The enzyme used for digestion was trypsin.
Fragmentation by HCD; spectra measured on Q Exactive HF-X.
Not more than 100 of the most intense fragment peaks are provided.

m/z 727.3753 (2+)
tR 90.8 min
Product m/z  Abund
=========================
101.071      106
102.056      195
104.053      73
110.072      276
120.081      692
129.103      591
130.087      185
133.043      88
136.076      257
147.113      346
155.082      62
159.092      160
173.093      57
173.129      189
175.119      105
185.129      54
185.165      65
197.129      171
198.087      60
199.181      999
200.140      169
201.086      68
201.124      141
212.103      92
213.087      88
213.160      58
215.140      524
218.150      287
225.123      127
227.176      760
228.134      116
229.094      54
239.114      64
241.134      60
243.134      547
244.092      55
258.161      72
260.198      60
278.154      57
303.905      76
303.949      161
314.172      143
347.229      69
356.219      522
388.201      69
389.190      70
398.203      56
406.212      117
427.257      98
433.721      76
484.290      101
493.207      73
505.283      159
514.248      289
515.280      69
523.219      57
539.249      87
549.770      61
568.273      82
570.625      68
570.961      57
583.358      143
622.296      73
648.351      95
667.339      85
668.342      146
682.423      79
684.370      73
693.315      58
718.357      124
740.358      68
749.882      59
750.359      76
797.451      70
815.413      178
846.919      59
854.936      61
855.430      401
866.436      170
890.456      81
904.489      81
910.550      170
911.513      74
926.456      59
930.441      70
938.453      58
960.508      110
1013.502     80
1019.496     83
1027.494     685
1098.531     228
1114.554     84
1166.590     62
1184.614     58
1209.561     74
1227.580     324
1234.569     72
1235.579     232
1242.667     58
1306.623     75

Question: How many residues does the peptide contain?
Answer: It has 12 residues.

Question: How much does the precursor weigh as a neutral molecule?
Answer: 1452.736 Da, found by subtracting 1.00728 from the m/z and multiplying the difference by 2.

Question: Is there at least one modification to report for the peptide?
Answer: Nope.

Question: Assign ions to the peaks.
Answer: {"y(1)": 147.113, "y(2)": 278.154, "y(3)": 406.212, "y(4)": 505.283, "y(5)": 668.342, "y(6)": 815.413, "y(7)": 930.441, "y(8)": 1027.494, "y(8)(2+)": 514.248, "y(9)": 1098.531, "y(9)(2+)": 549.770, "y(10)": 1227.580, "b(2)": 227.176, "b(3)": 356.219, "b(4)": 427.257, "y(1)-H2O": 129.103, "y(1)-NH3": 130.087, "y(3)-H2O": 388.201, "y(3)-NH3": 389.190, "y(10)-H2O": 1209.561, "a(2)": 199.181, "EA-CO internal": 173.093, "VQ-CO internal": 200.140, "EA internal": 201.086, "PD internal": 213.087, "LE-CO internal": 215.140, "LE-H2O internal": 225.123, "VQ internal": 228.134, "LE internal": 243.134, "LEA internal": 314.172, "PDFY internal": 523.219, "Imm-Q": 101.071, "Imm-E": 102.056, "Imm-M": 104.053, "Imm-F": 120.081, "Imm-Y": 136.076}

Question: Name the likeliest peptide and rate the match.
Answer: ILEAPDFYVQMK
Certainty: 0.99

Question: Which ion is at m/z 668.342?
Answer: m/z 668.342 is identified as y(5), representing the last 5 residues (YVQMK), charge 1+.

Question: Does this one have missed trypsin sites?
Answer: None.

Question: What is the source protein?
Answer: Ankyrin repeat domain-containing protein 13A (Ankrd13a, Q80UP5), residues 116 to 127.